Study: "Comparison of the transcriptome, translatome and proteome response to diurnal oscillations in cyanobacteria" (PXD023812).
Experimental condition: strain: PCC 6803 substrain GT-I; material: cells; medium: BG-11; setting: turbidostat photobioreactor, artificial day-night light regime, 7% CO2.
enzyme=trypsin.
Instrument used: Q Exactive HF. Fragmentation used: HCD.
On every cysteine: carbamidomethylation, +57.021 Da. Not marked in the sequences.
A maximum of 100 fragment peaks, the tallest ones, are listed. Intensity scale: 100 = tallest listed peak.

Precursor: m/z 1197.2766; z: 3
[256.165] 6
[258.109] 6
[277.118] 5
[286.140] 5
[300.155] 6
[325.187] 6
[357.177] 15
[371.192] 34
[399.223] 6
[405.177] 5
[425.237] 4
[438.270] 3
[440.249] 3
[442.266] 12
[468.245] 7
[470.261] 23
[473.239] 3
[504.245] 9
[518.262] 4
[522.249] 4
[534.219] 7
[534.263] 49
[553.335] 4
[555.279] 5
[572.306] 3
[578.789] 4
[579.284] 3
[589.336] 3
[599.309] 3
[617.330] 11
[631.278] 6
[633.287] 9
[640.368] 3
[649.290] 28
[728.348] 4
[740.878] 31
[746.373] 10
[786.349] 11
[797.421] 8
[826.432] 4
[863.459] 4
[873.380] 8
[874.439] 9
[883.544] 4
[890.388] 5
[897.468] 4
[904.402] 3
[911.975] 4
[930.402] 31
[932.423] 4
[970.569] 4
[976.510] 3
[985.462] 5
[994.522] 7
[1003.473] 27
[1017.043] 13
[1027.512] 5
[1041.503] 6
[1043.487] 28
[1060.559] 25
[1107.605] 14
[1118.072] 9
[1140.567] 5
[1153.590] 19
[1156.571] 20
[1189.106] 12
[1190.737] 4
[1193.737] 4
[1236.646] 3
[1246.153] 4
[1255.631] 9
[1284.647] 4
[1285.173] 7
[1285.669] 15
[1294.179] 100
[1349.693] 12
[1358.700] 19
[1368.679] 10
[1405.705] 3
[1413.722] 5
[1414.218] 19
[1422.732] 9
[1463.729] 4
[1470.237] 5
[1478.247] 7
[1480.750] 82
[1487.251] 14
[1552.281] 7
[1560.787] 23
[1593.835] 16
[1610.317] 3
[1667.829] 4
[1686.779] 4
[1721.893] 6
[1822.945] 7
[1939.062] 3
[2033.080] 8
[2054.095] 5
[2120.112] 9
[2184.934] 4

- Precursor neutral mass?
  Take the m/z, subtract 1.00728, multiply what remains by 3, and you get 3588.808 Da.

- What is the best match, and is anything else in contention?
  AALDVFEQEPLAADSPLTQLPQVILGSHN[+0.9840]GSNTR
How sure: high
Runners-up: -

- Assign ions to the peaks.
  256.165 b_3, 258.109 int. EQ, 277.118 int. FE, 300.155 int. ALD, 325.187 int. PQV, 371.192 b_4, 399.223 int. ALDV, 405.177 int. FEQ, 438.270 int. LPQV, 440.249 int. PLTQ, 442.266 a_5, 468.245 int. QEPL, 470.261 b_5, 504.245 int. VFEQ, 522.249 y_10(2+), 534.219 int. FEQE, 534.263 y_5, 553.335 int. PLTQL, 555.279 int. PLAADS, 578.789 y_11(2+), 589.336 a_6, 617.330 b_6, 631.278 y_6-18, 649.290 y_6, 740.878 y_14(2+), 746.373 b_7, 786.349 y_7, 797.421 y_15(2+), 873.380 y_8, 911.975 y_17(2+), 930.402 y_9, 985.462 b_9-18, 1003.473 b_9, 1017.043 y_19(2+), 1043.487 y_10, 1060.559 y_20(2+), 1118.072 y_21(2+), 1153.590 y_22(2+), 1156.571 y_11, 1189.106 y_23(2+), 1236.646 y_24-18(2+), 1255.631 y_12, 1284.647 b_12, 1285.173 y_25-18(2+), 1285.669 y_25-17(2+), 1294.179 y_25(2+), 1349.693 y_26-18(2+), 1358.700 y_26(2+), 1413.722 y_27-18(2+), 1414.218 y_27-17(2+), 1422.732 y_27(2+), 1463.729 y_14-17, 1478.247 y_28-18(2+), 1480.750 y_14, 1487.251 y_28(2+), 1552.281 y_29-17(2+), 1560.787 y_29(2+), 1593.835 y_15, 1610.317 y_30(2+), 1667.829 y_31(2+), 1721.893 y_16, 1822.945 y_17, 2033.080 y_19, 2120.112 y_20

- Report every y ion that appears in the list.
  y5, y6, y7, y8, y9, y10, y11, y12, y14, y15, y16, y17, y19, y20, y21, y22, y23, y25, y26, y27, y28, y29, y30 and y31.